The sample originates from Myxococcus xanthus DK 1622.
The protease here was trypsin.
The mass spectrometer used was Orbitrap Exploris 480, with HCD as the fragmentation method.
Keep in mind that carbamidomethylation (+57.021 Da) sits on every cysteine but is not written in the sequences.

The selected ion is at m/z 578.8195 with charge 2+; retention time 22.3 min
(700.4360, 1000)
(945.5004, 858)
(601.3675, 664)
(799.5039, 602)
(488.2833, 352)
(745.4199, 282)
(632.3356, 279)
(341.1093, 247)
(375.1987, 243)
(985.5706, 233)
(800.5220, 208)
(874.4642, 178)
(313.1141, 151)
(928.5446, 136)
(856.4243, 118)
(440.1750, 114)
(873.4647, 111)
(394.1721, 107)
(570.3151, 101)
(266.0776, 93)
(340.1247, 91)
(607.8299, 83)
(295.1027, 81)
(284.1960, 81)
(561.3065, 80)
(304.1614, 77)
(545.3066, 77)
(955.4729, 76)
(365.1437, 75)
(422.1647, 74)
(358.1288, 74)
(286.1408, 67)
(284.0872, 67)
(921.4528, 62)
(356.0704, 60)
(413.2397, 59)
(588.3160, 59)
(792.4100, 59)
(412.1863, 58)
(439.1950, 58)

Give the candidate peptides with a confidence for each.
GNGEVVLLAER - 99%

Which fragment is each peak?
m/z 700.4360: y6
m/z 601.3675: y5
m/z 799.5039: y7
m/z 488.2833: y4
m/z 341.1093: b4-NH3
m/z 375.1987: y3
m/z 985.5706: y9
m/z 928.5446: y8
m/z 440.1750: b5-NH3
m/z 340.1247: b4-H2O
m/z 304.1614: y2
m/z 286.1408: internal GEV
m/z 439.1950: b5-H2O
Probable second peptide in the scan: LVAELSEAVAR/2 at m/z 579.33, with b3 284.1960, b4 413.2397, y5 545.3066, y6 632.3356, y7 745.4199, y8 874.4642, y9 945.5004